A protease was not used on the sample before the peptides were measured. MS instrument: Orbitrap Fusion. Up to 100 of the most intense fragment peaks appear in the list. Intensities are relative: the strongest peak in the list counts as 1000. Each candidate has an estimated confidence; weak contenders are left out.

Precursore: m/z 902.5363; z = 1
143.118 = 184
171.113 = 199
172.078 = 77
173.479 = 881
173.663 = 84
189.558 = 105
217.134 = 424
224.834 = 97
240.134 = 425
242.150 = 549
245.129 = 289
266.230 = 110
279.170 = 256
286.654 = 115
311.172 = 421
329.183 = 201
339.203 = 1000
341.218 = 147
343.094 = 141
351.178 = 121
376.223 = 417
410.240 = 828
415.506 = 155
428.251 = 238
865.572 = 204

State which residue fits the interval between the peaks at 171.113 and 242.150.
The match is alanine (A): gap 71.037, residue mass 71.037.

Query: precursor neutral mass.
901.529 Da, the result of (m/z minus 1.00728) times 1.

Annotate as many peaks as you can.
279.170  y2 +FL
376.223  y3 +P
171.113  b2 +AV
242.150  b3 +A
341.218  b4 +V
428.251  b5 +S
410.240  b5-H2O
143.118  a2

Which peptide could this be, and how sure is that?
AVAVSVPFL
Probability: 99%
Could also be: none found

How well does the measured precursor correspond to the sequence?
Calculation gives m/z 902.5346, hence an error of +1.9 ppm.

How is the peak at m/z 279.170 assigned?
m/z 279.170 is assigned as y2, that is, the last 2 residues (FL), charge 1+.